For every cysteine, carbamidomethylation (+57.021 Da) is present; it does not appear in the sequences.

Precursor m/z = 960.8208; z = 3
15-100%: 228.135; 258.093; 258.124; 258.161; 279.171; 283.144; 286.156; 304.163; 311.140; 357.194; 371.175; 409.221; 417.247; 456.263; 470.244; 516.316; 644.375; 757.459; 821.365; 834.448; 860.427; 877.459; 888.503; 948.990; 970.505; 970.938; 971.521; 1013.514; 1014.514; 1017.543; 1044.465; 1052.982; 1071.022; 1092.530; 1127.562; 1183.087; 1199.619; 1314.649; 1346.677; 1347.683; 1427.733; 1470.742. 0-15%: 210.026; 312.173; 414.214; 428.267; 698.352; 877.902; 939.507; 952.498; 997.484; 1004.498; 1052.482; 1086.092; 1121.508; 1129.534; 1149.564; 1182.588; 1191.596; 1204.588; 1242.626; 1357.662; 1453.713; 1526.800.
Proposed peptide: unknown

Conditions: Species sampled: Candidatus Nitrospira inopinata. Proteins were cut into peptides with trypsin. Instrument: Q Exactive HF; fragmentation: HCD.